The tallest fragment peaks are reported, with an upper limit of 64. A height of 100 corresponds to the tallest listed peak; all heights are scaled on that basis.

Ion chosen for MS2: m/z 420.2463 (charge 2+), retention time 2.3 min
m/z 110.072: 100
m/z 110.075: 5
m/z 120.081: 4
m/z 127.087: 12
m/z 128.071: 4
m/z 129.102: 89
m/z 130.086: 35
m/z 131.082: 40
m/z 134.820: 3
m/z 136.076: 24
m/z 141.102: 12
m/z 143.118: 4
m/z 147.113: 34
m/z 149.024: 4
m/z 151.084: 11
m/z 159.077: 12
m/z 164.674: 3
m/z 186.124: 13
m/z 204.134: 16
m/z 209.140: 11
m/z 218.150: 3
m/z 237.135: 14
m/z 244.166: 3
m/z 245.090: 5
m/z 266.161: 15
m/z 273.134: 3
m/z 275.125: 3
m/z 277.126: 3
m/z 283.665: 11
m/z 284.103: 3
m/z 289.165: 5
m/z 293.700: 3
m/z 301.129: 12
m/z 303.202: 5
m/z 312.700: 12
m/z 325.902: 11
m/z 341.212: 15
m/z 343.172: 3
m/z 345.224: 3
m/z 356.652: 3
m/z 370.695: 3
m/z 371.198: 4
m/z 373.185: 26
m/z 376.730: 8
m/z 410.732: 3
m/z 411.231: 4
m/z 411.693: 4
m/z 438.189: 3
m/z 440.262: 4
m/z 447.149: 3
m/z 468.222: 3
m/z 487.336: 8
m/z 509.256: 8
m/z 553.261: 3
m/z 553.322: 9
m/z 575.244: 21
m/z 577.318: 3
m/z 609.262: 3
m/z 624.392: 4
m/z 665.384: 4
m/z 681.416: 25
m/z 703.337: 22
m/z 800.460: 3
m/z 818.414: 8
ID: SAGHRLAK (99%)
Matched intensity: 52%
Bonds covered: 7 of 7
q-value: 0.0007
Source protein: Diacylglycerol kinase alpha (Dgka, O88673)
Residues: 669-676
Protein's organism: Mus musculus
Neutral mass: 838.478 Da
Stretches of unproven order: none
Peak annotations:
mz,ion
110.072,immonium H
129.102,y1-H2O
130.086,y1-NH3
131.082,a2
147.113,y1
159.077,b2
218.150,y2
312.700,y5²⁺
341.212,y6²⁺
376.730,y7²⁺
487.336,y4
509.256,b5
624.392,y5
681.416,y6

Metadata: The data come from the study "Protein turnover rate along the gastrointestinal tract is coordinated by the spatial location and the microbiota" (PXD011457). The biological source of the sample is Mus musculus. The sample: fraction: SAX fraction pH 11. Digestion enzyme: trypsin. Fragmentation by HCD.